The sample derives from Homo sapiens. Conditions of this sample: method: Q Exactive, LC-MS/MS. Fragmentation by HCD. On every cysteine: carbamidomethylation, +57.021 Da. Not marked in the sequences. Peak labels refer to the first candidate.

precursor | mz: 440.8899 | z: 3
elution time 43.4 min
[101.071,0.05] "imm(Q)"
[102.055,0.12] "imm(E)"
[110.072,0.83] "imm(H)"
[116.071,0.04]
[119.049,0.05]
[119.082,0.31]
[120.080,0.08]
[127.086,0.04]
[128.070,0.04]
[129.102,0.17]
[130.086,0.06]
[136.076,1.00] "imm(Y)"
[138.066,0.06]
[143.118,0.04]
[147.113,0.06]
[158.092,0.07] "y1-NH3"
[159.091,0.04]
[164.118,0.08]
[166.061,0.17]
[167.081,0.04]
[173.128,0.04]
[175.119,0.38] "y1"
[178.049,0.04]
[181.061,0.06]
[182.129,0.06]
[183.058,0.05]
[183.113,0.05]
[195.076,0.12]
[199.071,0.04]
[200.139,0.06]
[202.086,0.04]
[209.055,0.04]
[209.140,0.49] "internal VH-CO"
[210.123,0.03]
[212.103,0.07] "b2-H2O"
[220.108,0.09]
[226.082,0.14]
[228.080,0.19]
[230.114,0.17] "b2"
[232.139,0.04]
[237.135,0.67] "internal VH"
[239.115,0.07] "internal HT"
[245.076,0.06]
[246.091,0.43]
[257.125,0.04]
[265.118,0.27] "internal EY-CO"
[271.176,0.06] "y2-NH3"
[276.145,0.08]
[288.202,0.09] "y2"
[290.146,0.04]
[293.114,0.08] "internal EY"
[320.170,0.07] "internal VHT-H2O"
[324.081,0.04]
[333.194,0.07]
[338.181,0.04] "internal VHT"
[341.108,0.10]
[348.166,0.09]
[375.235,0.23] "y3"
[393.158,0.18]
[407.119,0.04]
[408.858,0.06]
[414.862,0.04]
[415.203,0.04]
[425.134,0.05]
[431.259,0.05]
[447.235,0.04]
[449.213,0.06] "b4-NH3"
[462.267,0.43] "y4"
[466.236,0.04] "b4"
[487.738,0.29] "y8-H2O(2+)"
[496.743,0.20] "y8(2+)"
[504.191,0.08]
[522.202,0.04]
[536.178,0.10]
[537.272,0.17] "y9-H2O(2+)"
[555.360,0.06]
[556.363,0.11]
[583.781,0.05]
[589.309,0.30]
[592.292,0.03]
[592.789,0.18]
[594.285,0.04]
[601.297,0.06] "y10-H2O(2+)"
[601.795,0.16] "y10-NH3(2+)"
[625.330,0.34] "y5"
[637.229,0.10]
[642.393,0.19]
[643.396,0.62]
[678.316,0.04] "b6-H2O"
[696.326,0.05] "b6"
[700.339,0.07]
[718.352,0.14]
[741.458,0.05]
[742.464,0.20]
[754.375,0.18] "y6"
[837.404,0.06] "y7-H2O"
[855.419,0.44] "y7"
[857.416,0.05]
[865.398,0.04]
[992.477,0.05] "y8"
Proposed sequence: TQVHTEYSSLR
Certainty: almost certain, 99%
Other candidates: none close
Precursor error: +0.7 ppm
Bonds covered: 9 of 10
Taxon: Homo sapiens
Precursor neutral mass: 1319.648 Da
Stretches of unproven order: T1-Q2